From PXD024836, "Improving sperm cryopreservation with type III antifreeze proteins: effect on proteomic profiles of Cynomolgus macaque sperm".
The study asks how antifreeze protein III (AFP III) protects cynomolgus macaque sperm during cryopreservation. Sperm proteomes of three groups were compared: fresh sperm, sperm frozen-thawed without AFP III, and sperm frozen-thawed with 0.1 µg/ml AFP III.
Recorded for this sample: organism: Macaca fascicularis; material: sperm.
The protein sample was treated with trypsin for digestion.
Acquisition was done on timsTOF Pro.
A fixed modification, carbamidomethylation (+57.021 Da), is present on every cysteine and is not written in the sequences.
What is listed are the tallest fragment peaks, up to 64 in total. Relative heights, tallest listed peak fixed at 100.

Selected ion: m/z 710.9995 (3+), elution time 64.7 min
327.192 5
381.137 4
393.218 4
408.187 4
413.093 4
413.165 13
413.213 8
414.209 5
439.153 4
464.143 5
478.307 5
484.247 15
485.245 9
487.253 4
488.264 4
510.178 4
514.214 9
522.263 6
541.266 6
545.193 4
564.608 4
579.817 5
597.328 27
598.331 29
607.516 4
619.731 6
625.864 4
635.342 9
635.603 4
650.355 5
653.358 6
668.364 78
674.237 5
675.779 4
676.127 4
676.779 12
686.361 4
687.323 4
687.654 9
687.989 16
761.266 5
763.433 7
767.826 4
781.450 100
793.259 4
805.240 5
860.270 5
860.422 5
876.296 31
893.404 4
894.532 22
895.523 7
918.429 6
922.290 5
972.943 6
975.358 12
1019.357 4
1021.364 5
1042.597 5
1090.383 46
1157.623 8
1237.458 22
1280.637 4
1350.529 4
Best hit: APEDTCSDVDFLIALAHEK (confidence 95%)
PTMs: only the fixed ones | Formula: C92H143N23O33S | Matched intensity: 62% | Bond coverage: 14 of 18 | Stretches of unproven order: P2-D4, H17-K19
Labelled peaks:
393.218,int(ALAH)
413.165,b4
413.213,y3
464.143,int(DTCS)
484.247,y4
514.214,b5
597.328,y5
650.355,y6-H2O
668.364,y6
674.237,b6
687.323,y18+++
761.266,b7
763.433,y7-H2O
781.450,y7
876.296,b8
894.532,y8
972.943,y17-H2O++
975.358,b9
1090.383,b10
1237.458,b11
1350.529,b12